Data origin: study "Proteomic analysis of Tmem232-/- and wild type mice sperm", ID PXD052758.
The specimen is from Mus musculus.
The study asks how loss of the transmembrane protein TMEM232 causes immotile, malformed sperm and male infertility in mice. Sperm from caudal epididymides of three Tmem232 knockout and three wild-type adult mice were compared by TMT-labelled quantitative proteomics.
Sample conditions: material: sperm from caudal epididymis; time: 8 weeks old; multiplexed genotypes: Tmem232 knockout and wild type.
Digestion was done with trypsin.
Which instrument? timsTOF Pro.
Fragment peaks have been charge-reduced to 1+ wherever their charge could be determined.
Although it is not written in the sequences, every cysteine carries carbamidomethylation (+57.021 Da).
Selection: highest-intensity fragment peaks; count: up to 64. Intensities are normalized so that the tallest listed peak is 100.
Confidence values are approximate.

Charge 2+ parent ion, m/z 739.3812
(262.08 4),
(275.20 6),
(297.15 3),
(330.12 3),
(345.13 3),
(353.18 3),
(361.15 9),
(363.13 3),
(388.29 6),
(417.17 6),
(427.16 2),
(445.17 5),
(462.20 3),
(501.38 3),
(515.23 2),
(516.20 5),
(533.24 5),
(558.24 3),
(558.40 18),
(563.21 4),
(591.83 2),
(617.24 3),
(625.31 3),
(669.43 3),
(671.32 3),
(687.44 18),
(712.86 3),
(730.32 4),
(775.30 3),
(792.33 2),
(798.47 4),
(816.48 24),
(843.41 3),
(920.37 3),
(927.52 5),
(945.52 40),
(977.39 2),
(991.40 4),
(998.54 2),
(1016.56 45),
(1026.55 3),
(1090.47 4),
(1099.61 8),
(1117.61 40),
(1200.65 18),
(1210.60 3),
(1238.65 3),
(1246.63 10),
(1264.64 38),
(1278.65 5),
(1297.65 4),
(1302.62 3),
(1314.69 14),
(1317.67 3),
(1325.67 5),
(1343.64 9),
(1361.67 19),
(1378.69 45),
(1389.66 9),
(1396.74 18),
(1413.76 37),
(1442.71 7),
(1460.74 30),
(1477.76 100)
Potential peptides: {"VNM(+15.99)TAEEEGLLKK": "99%"}
Mods: oxidation on M3
Molecular formula: C62H108N16O23S
Theoretical neutral mass: 1476.7494 Da
Matched intensity: 70%
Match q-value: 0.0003
Protein match: L-lactate dehydrogenase C chain (Ldhc, P00342)
Residues: 306-318
Measured neutral mass: 1476.748 Da
Fragment ions: 1477.76 = precursor, 1378.69 = y12, 1016.56 = y9, 945.52 = y8, 1117.61 = y10, 1264.64 = y11, 816.48 = y7, 1361.67 = y12-17, 1200.65 = y11-64, 687.44 = y6, 558.40 = y5, 1314.69 = y12-64, 1246.63 = y11-18, 361.15 = b3, 388.29 = y3, 275.20 = y2, 445.17 = b4-17, 533.24 = b5, 927.52 = y8-18, 798.47 = y7-18, 1090.47 = b10, 462.20 = b4, 920.37 = b8, 501.38 = y4, 669.43 = y6-18, 363.13 = NM(+15.99)T internal, 977.39 = b9, 998.54 = y9-18, 515.23 = b5-18